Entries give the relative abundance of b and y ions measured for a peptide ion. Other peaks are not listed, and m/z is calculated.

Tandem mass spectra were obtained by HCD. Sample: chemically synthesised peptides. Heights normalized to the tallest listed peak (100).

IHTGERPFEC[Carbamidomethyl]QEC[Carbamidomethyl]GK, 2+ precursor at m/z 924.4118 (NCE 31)
-----
147.11 | 6 [y1];
204.13 | 25 [y2];
251.15 | 97 [b2];
352.20 | 22 [b3];
364.16 | 79 [y3];
493.21 | 28 [y4];
538.26 | 6 [b5];
621.27 | 6 [y5];
678.31 | 11 [b11²⁺];
694.36 | 29 [b6];
742.83 | 22 [b12²⁺];
748.82 | 4 [y12²⁺];
781.30 | 27 [y6];
799.34 | 73 [y13²⁺];
822.85 | 24 [b13²⁺];
851.36 | 21 [b14²⁺];
867.87 | 100 [y14²⁺];
910.34 | 9 [y7];
938.48 | 10 [b8];
1067.53 | 32 [b9];
1154.46 | 29 [y9];
1227.56 | 7 [b10];
1310.56 | 12 [y10];
1355.62 | 21 [b11];
1439.60 | 4 [y11];
1484.66 | 46 [b12];
1496.63 | 27 [y12];
1597.67 | 54 [y13];
1644.69 | 6 [b13];
1701.71 | 5 [b14]
-----

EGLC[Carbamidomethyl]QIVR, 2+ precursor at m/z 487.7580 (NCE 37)
-----
175.12 | 53 [y1];
187.07 | 19 [b2];
274.19 | 40 [y2];
300.16 | 2 [b3];
338.18 | 7 [y5²⁺];
387.27 | 45 [y3];
515.33 | 67 [y4];
675.36 | 100 [y5];
788.44 | 10 [y6];
845.47 | 11 [y7]
-----

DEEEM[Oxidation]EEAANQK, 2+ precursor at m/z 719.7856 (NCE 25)
-----
147.11 | 27 [y1];
245.08 | 100 [b2];
275.17 | 27 [y2];
374.12 | 52 [b3];
389.21 | 91 [y3];
460.25 | 85 [y4];
468.71 | 11 [y8²⁺];
503.16 | 42 [b4];
531.29 | 91 [y5];
533.23 | 17 [y9²⁺];
597.75 | 54 [y10²⁺];
650.20 | 31 [b5];
660.33 | 59 [y6];
662.27 | 3 [y11²⁺];
779.24 | 25 [b6];
789.37 | 78 [y7];
908.28 | 26 [b7];
936.41 | 82 [y8];
979.32 | 26 [b8];
1050.36 | 26 [b9];
1065.45 | 78 [y9];
1164.40 | 8 [b10];
1194.49 | 42 [y10];
1292.46 | 11 [b11]
-----

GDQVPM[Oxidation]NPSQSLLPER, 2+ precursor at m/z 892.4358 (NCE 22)
-----
175.12 | 1 [y1];
301.11 | 21 [b3];
400.18 | 18 [b4];
401.21 | 37 [y3];
514.30 | 7 [y4];
627.38 | 1 [y5];
644.27 | 1 [b6];
692.85 | 100 [y12²⁺];
714.41 | 3 [y6];
742.38 | 8 [y13²⁺];
758.31 | 5 [b7];
806.41 | 2 [y14²⁺];
1026.56 | 11 [y9];
1070.46 | 1 [b10];
1140.60 | 3 [y10];
1270.57 | 3 [b12];
1287.64 | 1 [y11];
1383.66 | 20 [b13];
1384.69 | 55 [y12]
-----

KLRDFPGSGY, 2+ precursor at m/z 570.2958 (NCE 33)
-----
182.08 | 100 [y1];
239.10 | 62 [y2];
242.19 | 2 [b2];
326.13 | 13 [y3];
330.70 | 7 [b5²⁺];
379.22 | 13 [b6²⁺];
383.16 | 4 [y4];
398.29 | 8 [b3];
407.73 | 14 [b7²⁺];
451.25 | 37 [b8²⁺];
479.76 | 31 [b9²⁺];
480.21 | 45 [y5];
513.31 | 38 [b4];
627.28 | 15 [y6];
660.38 | 53 [b5];
757.44 | 8 [b6];
814.46 | 40 [b7];
898.41 | 13 [y8];
901.49 | 25 [b8];
958.51 | 38 [b9];
1011.49 | 18 [y9]
-----

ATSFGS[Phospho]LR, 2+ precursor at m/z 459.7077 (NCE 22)
-----
173.09 | 47 [b2];
175.12 | 8 [y1];
260.12 | 2 [b3];
288.20 | 7 [y2];
330.15 | 5 [y5²⁺];
373.67 | 24 [y6²⁺];
424.19 | 12 [y7²⁺];
455.20 | 4 [y3];
512.22 | 35 [y4];
659.29 | 31 [y5];
746.32 | 100 [y6];
847.37 | 1 [y7]
-----

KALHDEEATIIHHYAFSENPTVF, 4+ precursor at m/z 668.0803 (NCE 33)
-----
166.09 | 100 [y1];
200.14 | 4 [b2];
265.15 | 37 [y2];
313.22 | 6 [b3];
347.68 | 9 [b6²⁺];
412.20 | 9 [b7²⁺];
447.72 | 14 [b8²⁺];
450.28 | 8 [b4];
463.26 | 9 [y4];
498.24 | 15 [b9²⁺];
499.26 | 5 [b13³⁺];
553.61 | 9 [b14³⁺];
554.79 | 13 [b10²⁺];
565.31 | 5 [b5];
577.30 | 27 [y5];
611.33 | 10 [b11²⁺];
626.32 | 16 [b16³⁺];
655.33 | 21 [b17³⁺];
679.86 | 10 [b12²⁺];
698.34 | 26 [b18³⁺];
706.34 | 5 [y6];
736.36 | 35 [b19³⁺];
748.39 | 30 [b13²⁺];
823.39 | 9 [b7];
829.92 | 22 [b14²⁺];
865.44 | 61 [b15²⁺];
894.43 | 8 [b8];
938.97 | 49 [b16²⁺];
982.49 | 15 [b17²⁺];
995.48 | 10 [b9];
1047.01 | 40 [b18²⁺];
1104.03 | 45 [b19²⁺];
1108.56 | 9 [b10];
1221.65 | 8 [b11]
-----

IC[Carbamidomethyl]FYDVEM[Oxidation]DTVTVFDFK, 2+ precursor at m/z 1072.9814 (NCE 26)
-----
147.11 | 7 [y1];
274.12 | 88 [b2];
294.18 | 39 [y2];
409.21 | 36 [y3];
421.19 | 61 [b3];
556.28 | 100 [y4];
584.25 | 10 [b4];
655.34 | 31 [y5];
699.28 | 29 [b5];
756.39 | 60 [y6];
798.35 | 18 [b6];
855.46 | 17 [y7];
862.89 | 2 [y14²⁺];
927.39 | 14 [b7];
936.42 | 16 [y15²⁺];
956.51 | 15 [y8];
1016.44 | 7 [y16²⁺];
1071.54 | 29 [y9];
1074.43 | 2 [b8];
1189.45 | 6 [b9];
1218.57 | 35 [y10];
1290.50 | 3 [b10];
1347.61 | 72 [y11];
1389.57 | 3 [b11];
1446.68 | 23 [y12];
1561.71 | 27 [y13];
1724.77 | 12 [y14];
1871.84 | 6 [y15]
-----